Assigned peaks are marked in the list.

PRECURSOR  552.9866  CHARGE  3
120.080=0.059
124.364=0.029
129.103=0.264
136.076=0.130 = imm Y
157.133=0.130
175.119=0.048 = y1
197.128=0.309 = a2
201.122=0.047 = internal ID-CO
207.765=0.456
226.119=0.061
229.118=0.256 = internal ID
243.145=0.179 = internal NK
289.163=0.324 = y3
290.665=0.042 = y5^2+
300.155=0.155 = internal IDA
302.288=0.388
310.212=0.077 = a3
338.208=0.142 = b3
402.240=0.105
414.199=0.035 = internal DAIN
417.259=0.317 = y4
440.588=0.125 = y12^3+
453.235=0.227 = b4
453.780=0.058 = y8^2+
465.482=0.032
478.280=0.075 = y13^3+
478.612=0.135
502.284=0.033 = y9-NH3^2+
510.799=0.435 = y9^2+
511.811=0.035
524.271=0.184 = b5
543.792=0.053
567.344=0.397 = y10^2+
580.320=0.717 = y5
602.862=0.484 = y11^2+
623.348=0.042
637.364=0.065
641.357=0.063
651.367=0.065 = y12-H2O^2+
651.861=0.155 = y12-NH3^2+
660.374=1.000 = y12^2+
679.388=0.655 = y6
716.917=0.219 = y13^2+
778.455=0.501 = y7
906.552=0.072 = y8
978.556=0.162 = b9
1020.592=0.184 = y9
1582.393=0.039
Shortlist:
#1 (pyro)-QIIDAINKVVYKGGR	99%
Precursor error: +1.3 ppm; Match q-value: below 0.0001; Protein's organism: Homo sapiens; Neutral mass: 1655.938 Da; Order taken from the database: Q1-I2

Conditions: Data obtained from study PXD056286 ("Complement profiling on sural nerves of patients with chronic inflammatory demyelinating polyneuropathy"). This one is from Homo sapiens. Sample details: material: sural nerve. Proteolytic enzyme: trypsin. Measured on Q Exactive HF (HCD).